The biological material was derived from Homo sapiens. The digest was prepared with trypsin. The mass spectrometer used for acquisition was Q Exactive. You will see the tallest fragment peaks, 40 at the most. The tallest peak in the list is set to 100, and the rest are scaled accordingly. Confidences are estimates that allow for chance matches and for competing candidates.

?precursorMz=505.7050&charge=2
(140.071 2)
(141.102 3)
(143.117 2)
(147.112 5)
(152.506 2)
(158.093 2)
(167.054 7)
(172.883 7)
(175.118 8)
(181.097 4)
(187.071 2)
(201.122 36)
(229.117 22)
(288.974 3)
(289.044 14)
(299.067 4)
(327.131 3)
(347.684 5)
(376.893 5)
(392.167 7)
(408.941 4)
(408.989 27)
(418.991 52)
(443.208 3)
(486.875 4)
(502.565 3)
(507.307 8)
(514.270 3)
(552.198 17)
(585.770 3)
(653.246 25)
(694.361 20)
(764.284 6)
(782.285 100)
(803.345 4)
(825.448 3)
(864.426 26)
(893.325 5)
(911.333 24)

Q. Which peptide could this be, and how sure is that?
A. VEETC[+57.0215]GC[+57.0215]R
Estimated confidence: firm, 99%
Lower-ranked matches: none in contention

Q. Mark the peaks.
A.
158.093: y1-NH3
175.118: y1
201.122: a2
229.117: b2
327.131: y5++
392.167: y3
552.198: y4
653.246: y5
764.284: y6-H2O
782.285: y6
893.325: y7-H2O
911.333: y7

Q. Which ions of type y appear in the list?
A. y1, y3, y4, y5, y6 and y7.